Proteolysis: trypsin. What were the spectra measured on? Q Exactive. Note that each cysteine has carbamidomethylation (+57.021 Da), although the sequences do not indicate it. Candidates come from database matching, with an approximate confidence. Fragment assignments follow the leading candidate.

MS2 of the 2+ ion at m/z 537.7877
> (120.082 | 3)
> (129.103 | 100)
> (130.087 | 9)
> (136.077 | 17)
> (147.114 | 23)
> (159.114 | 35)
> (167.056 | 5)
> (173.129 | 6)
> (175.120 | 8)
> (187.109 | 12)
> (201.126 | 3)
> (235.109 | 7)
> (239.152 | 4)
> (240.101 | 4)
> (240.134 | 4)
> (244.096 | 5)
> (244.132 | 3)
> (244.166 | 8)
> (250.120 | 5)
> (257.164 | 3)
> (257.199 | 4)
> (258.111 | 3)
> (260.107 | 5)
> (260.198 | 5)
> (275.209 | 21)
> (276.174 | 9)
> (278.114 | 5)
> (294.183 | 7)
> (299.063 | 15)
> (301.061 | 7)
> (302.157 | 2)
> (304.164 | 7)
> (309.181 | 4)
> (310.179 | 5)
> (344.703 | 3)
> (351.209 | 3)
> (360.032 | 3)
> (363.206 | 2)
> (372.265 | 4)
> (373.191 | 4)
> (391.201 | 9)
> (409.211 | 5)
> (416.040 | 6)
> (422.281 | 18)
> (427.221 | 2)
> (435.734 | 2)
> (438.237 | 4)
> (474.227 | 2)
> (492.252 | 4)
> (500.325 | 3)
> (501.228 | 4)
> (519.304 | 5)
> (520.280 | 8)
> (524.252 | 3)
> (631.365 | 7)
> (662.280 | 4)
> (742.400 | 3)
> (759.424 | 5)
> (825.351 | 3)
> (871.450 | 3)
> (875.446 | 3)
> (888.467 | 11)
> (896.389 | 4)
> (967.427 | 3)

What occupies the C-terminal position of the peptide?
Lysine, symbol K.

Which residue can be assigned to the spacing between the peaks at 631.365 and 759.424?
The gap amounts to 128.059; the matching residue is glutamine (Q) at residue mass 128.059.

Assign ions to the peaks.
[(147.114, "y1 +K"), (244.166, "y2 +P"), (372.265, "y3 +K"), (500.325, "y4 +Q"), (631.365, "y5 +M"), (759.424, "y6 +Q"), (888.467, "y7 +E"), (187.109, "b2 +SV"), (129.103, "y1-H2O"), (130.087, "y1-NH3"), (742.400, "y6-NH3"), (435.734, "y7-H2O^2"), (159.114, "a2")]

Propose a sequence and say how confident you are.
SVEQMQKPK (prob. 99%)

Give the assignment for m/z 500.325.
At m/z 500.325: y4, corresponding to the last 4 residues (QKPK), charge 1+.